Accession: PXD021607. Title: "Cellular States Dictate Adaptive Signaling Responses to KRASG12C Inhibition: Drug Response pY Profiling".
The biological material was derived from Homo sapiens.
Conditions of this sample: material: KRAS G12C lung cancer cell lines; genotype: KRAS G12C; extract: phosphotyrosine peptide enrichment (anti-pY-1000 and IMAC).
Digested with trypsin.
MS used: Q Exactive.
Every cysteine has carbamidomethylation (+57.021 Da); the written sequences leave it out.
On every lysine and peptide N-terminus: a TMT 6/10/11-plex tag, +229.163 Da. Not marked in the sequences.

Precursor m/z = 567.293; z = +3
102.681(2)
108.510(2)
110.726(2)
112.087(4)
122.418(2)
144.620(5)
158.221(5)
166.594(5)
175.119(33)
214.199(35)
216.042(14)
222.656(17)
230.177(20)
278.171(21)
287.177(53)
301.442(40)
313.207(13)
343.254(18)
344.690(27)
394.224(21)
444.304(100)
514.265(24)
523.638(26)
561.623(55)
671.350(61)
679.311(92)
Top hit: LTPY(+79.97)EVDELRR
Assignment confidence: strong, 85%
Other contenders: LT(+79.97)PYEVDELRR (very weak, 10%)
Too few site-determining ions to place the modification firmly.
Calculated monoisotopic mass: 1698.8545 Da | Matched intensity: 71% | Bond coverage: 7 of 10 | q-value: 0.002 | Protein match: Probable ATP-dependent RNA helicase DDX17 (DDX17, Q92841) | Protein positions: 144-154 | Neutral mass: 1698.857 Da | Stretches of unproven order: P3-E5, L9-R10
Fragment assignments (best match):
- 112.087: imm(R-NH3)
- 175.119: y1
- 216.042: imm(Y(ph))
- 222.656: y3 2+
- 278.171: y4-H2O 2+
- 287.177: y4 2+
- 313.207: y2-H2O
- 343.254: b1
- 344.690: y5 2+
- 394.224: y6 2+
- 444.304: b2
- 514.265: int. DELR
- 671.350: y5-NH3
- 679.311: y10 2+